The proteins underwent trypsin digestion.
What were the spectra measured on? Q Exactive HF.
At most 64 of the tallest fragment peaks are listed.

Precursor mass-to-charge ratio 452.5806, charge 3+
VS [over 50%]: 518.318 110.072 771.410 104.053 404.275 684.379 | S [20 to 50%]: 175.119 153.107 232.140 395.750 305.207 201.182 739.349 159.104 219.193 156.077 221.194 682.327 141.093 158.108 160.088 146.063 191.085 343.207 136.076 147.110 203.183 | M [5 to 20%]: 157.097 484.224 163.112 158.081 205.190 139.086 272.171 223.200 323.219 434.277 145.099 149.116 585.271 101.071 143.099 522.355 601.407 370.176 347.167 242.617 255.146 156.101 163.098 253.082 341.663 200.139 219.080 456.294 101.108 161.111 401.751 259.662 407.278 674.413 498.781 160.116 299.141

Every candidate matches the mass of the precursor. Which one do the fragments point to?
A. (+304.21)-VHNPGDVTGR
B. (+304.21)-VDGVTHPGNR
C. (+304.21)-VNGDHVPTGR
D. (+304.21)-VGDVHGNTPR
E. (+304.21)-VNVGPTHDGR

E, sequence (+304.21)-VNVGPTHDGR.

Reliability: 99%
Explained peaks:
  518.318 b2
  110.072 H immonium
  404.275 b1
  175.119 y1
  232.140 y2
  739.349 y7
  682.327 y6
  484.224 y4
  585.271 y5
  370.176 y7^2
  347.167 y3
  242.617 y4^2
  341.663 y6^2
  674.413 b4